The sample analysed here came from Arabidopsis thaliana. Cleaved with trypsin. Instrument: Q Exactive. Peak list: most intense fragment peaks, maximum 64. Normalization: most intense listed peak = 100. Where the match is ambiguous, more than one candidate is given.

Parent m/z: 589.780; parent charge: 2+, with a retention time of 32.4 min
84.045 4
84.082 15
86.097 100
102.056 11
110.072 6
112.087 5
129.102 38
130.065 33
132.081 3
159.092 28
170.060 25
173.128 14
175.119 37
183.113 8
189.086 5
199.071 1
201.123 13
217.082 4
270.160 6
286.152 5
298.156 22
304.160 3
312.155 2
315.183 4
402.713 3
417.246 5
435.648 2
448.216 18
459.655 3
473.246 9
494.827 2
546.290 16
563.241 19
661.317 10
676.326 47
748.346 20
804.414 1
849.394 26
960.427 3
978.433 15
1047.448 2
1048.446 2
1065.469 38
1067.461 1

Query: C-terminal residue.
Arginine, i.e. R.

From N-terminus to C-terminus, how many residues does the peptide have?
Peptide length = 10 residues.

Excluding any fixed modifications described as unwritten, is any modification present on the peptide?
No reportable modification.

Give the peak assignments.
175.12 y1+ +R
304.16 y2+ +E
417.25 y3+ +L
546.29 y4+ +E
661.32 y5+ +D
748.35 y6+ +S
849.39 y7+ +T
978.43 y8+ +E
1065.47 y9+ +S
201.12 b2+ +IS
286.15 y2-H2O+
960.43 y8-H2O+
1047.45 y9-H2O+
1048.45 y9-NH3+
183.11 b2-H2O+
312.16 b3-H2O+
173.13 a2+
189.09 internal TS
199.07 internal SE-H2O
217.08 internal SE
84.05 immonium E-H2O
86.10 immonium L/I
102.06 immonium E
112.09 immonium R-NH3

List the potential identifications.
ISETSDELER
Match probability: 99%

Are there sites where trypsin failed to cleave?
No missed sites.

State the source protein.
COP1-interactive protein 1 (CIP1, F4JZY1), residues 979 to 988 (shared; other genes: 4).

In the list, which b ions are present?
b2.

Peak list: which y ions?
y1, y2, y3, y4, y5, y6, y7, y8 and y9.